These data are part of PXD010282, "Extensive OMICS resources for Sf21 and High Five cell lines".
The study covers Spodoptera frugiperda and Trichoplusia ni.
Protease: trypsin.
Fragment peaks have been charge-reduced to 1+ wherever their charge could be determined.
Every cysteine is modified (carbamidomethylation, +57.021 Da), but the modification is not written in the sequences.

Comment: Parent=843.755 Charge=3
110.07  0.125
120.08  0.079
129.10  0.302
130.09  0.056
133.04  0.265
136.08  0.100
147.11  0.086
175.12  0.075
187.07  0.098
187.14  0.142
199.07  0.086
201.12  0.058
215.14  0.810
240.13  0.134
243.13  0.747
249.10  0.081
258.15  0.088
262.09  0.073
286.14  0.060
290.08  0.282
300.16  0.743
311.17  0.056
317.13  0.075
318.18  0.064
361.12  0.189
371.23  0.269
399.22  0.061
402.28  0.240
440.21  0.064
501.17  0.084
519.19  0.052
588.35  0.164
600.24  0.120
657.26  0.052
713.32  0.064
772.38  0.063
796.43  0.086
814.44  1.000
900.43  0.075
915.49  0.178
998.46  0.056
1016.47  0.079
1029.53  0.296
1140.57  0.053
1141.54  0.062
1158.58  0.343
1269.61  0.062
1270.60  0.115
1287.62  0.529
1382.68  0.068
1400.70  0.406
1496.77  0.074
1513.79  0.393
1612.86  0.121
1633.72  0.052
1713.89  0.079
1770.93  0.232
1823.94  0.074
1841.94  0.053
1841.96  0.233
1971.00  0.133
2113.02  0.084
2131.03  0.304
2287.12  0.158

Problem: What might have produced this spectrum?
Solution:
- IEGVCEAGTVLLEENTPEADRVK: 0.99

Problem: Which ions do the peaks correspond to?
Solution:
814.44 y7
215.14 a2
243.13 b2
300.16 b3
1287.62 y11
1400.70 y12
1513.79 y13
1158.58 y10
2131.03 y19
129.10 y1-H2O
1029.53 y9
290.08 internal-CE
371.23 a4
133.04 imm(C(cam))
402.28 y3
1841.96 y17
1770.93 y16
361.12 internal-CEA
915.49 y8
588.35 y5
2287.12 y21
240.13 internal-GTV-H2O
1971.00 y18
1612.86 y14
1270.60 y11-NH3
187.07 internal-EG
258.15 internal-GTV
796.43 y7-H2O
147.11 y1
2113.02 y19-H2O
1016.47 b10
1713.89 y15
317.13 internal-GVC
1823.94 y17-H2O
1496.77 y13-NH3
262.09 internal-CE-CO
1382.68 y12-H2O
1141.54 y10-NH3
1269.61 y11-H2O
399.22 b4
286.14 internal-EGV
201.12 internal-TV
130.09 y1-NH3
998.46 b10-H2O
1140.57 y10-H2O

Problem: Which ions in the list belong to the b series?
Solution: b2, b3, b4 and b10.